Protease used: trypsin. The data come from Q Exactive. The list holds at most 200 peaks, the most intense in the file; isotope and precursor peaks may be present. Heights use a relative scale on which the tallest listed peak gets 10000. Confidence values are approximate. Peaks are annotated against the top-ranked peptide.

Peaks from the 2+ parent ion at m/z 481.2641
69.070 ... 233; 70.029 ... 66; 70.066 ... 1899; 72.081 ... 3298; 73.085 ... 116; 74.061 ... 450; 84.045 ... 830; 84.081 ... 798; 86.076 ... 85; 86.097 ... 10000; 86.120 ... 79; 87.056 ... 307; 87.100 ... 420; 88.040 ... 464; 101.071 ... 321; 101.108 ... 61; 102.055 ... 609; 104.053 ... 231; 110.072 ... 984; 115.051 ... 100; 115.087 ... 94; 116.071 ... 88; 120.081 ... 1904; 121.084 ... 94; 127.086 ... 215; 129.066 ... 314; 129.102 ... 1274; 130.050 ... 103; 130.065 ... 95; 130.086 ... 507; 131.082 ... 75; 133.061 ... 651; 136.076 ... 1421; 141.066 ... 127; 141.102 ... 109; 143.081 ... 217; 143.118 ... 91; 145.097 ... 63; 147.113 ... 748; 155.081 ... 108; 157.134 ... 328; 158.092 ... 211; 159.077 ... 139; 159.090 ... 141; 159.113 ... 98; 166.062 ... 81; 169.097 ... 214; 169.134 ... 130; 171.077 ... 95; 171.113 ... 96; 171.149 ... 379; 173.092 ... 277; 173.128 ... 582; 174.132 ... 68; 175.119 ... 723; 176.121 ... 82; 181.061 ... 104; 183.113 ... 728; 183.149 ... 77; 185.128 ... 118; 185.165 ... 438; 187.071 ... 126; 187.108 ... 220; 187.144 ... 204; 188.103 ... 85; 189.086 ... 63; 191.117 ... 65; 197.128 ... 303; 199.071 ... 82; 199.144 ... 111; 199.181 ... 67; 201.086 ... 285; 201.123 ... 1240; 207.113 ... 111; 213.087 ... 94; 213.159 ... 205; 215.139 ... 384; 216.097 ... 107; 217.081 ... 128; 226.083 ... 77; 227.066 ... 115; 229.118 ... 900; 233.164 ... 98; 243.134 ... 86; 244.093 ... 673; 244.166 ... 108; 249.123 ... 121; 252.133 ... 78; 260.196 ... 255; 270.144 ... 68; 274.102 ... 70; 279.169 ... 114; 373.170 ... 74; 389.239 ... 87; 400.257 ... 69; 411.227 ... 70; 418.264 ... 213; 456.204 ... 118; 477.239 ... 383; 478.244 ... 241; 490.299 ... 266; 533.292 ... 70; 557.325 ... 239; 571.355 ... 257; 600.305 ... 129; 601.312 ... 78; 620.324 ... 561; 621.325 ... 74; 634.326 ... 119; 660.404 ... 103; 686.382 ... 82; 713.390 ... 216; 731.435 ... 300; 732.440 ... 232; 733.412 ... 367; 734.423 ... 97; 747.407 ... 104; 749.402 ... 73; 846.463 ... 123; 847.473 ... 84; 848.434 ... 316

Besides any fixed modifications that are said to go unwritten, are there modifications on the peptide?
No modification to report.

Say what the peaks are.
y1 +K 147.113; y2 +L 260.196; y4 +GT 418.264; y5 +D 533.292; y6 +S 620.324; y7 +I 733.412; y8 +D 848.434; b2 +LD 229.118; y1-H2O 129.102; y1-NH3 130.086; y4-H2O 400.257; b4-H2O 411.227; a2 201.123; DGT internal 274.102; ISDG internal 373.170; imm(T) 74.061; imm(K-NH3) 84.081; imm(L/I) 86.097; imm(D) 88.040; imm(K) 101.108; imm(L/I) 13C 87.100; y6 13C 621.325

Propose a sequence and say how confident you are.
LDISDGTLK (99%)